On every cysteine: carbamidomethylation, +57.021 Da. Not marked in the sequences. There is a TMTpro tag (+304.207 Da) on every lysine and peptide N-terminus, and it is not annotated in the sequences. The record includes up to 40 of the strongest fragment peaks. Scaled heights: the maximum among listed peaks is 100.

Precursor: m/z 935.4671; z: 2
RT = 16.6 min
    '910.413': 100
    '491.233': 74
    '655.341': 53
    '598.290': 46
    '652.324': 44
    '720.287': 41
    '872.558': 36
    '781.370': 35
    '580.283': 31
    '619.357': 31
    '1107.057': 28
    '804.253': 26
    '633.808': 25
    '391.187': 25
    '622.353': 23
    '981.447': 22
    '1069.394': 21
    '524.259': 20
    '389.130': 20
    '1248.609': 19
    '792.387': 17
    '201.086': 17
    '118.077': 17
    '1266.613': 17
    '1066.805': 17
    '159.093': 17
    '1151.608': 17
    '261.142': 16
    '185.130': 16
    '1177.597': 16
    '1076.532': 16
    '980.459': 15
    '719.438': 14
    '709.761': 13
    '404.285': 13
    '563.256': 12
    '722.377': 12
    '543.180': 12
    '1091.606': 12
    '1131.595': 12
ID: SEMEEALTAITEEL
Posterior probability: 99%
Modifications: only the fixed ones; Monoisotopic mass: 1868.9250 Da; Mass error: -2.8 ppm; Share of listed intensity explained: 34%; Taxon: Homo sapiens; Observed mass: 1868.920 Da; Peptide ends: one end was not made by the enzyme
Explained peaks: 261.142 [y2], 491.233 [y4], 652.324 [b3], 781.370 [b4], 910.413 [b5], 981.447 [b6], 1266.613 [b9], 1076.532 [b7-H2O], 1248.609 [b9-H2O]

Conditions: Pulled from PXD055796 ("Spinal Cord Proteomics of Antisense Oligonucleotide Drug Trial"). The sample was prepared from Homo sapiens. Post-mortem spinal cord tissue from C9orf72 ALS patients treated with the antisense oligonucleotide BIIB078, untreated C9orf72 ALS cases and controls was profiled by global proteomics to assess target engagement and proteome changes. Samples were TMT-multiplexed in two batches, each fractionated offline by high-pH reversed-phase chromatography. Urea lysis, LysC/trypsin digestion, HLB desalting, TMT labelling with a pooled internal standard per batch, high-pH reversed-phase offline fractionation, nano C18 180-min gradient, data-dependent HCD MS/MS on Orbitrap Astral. Digestion of the proteins employed trypsin. Recorded with HCD fragmentation (instrument: Orbitrap Astral).